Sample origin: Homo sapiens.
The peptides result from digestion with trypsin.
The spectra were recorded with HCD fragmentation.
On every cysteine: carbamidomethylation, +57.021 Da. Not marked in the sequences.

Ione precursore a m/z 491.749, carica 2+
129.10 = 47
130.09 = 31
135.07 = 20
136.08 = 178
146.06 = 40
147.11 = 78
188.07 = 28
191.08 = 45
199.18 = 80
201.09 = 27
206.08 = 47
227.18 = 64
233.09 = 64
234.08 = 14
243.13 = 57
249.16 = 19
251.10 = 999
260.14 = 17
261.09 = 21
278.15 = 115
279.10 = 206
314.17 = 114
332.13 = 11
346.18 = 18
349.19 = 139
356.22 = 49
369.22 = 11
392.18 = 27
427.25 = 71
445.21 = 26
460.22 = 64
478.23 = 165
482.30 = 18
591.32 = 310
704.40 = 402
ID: DYLIEAMK
Posterior probability: 99%
Mods: none; Monoisotopic mass: 981.4841 Da; Cleavages seen: 6 of 7; From protein: Kelch-like protein 2 (KLHL2, O95198); Position in protein: 273-280; Observed mass: 981.483 Da; Residues the ladder does not order: D1-Y2
Peaks accounted for: 251.10 -> a(2), 704.40 -> y(6), 591.32 -> y(5), 279.10 -> b(2), 136.08 -> imm Y, 478.23 -> y(4), 349.19 -> y(3), 278.15 -> y(2), 314.17 -> internal-IEA, 199.18 -> internal-LI-CO, 147.11 -> y(1), 427.25 -> internal-LIEA, 460.22 -> y(4)-H2O, 227.18 -> internal-LI, 243.13 -> internal-IE, 356.22 -> internal-LIE, 129.10 -> y(1)-H2O, 130.09 -> y(1)-NH3, 392.18 -> b(3), 201.09 -> internal-EA, 445.21 -> internal-IEAM, 261.09 -> b(2)-H2O, 260.14 -> y(2)-H2O, 332.13 -> internal-EAM